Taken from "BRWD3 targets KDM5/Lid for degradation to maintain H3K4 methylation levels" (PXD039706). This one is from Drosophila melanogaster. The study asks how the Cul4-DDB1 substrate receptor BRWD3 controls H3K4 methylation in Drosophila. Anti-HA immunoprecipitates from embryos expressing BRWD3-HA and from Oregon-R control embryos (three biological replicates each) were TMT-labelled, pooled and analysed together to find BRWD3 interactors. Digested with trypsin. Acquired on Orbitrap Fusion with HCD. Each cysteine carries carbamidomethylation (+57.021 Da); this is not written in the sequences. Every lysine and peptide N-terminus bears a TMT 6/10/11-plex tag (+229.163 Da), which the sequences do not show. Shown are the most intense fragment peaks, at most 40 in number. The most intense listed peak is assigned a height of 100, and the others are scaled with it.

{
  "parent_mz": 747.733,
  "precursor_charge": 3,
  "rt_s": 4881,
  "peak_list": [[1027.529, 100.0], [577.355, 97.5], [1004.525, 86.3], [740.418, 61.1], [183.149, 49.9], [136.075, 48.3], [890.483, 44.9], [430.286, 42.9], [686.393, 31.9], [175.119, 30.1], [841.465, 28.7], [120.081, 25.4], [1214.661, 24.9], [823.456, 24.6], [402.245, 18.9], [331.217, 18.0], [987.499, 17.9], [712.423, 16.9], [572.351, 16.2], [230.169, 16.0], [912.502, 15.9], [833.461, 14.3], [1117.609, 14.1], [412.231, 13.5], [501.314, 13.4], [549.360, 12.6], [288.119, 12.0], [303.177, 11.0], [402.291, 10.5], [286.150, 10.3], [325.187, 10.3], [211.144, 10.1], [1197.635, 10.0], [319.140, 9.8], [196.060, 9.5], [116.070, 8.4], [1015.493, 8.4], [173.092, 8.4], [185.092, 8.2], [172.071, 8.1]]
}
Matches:
1) TVFYTADPINGFNAVVQR (prob. 99%)
Bonds covered: 17 of 17
Order not fixed by the main ion series: none
Assigned peaks: 175.119 -> y1+ +R, 303.177 -> y2+ +Q, 402.245 -> y3+ +V, 501.314 -> y4+ +V, 572.351 -> y5+ +A, 686.393 -> y6+ +N, 833.461 -> y7+ +F, 890.483 -> y8+ +G, 1004.525 -> y9+ +N, 1117.609 -> y10+ +I, 1214.661 -> y11+ +P, 331.217 -> b1+ +T, 430.286 -> b2+ +V, 577.355 -> b3+ +F, 740.418 -> b4+ +Y, 841.465 -> b5+ +T, 912.502 -> b6+ +A, 1027.529 -> b7+ +D, 286.150 -> y2-NH3+, 987.499 -> y9-NH3+, 1197.635 -> y11-NH3+, 823.456 -> b5-H2O+, 402.291 -> a2+, 549.360 -> a3+, 712.423 -> a4+, 172.071 -> int. NG, 173.092 -> int. TA, 183.149 -> int. PI-CO, 211.144 -> int. PI, 288.119 -> int. TAD, 319.140 -> int. NGF, 325.187 -> int. PIN, 120.081 -> imm. F, 136.075 -> imm. Y, 230.169 -> whole tag